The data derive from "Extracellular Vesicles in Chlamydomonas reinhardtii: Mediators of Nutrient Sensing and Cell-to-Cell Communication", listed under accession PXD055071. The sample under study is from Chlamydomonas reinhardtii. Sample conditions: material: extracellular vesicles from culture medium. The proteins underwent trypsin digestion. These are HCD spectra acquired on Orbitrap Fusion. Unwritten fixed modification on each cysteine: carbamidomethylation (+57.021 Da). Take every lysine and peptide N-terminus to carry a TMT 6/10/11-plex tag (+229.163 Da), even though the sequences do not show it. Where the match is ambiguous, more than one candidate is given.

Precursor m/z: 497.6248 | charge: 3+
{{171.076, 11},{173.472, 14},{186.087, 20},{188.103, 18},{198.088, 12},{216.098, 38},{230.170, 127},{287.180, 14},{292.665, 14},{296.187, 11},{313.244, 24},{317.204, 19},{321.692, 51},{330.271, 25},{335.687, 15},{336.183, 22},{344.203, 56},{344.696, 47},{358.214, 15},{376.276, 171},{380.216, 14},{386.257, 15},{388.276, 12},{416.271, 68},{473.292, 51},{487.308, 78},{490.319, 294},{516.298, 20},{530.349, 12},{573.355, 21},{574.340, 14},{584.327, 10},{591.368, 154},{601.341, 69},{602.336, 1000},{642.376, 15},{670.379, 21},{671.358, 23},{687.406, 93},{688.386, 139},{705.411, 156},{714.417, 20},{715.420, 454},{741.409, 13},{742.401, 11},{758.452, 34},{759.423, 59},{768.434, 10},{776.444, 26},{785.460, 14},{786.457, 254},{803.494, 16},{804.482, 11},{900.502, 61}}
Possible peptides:
1. SVADLANTNK (very strong, 99%)
PTMs: only the fixed ones; Calculated mass: 1489.8506 Da; Precursor error: +1.3 ppm; Backbone bonds with an ion: 9 of 9; Precursor neutral mass: 1489.853 Da
Matched peaks: internal AN (186.087) | internal NT-28 (188.103) | internal NT-18 (198.088) | internal NT (216.098) | cleaved tag (230.170) | y3-18(2+) (287.180) | y3(2+) (296.187) | b1 (317.204) | y4-18(2+) (344.203) | y4-17(2+) (344.696) | y1 (376.276) | y5-17(2+) (380.216) | a2 (388.276) | b2 (416.271) | y2-17 (473.292) | b3 (487.308) | y2 (490.319) | y3-18 (573.355) | y3-17 (574.340) | b4-18 (584.327) | y3 (591.368) | b4 (602.336) | y4-18 (687.406) | y4-17 (688.386) | y4 (705.411) | b5 (715.420) | y5-17 (759.423) | y5 (776.444) | b6 (786.457) | b7 (900.502)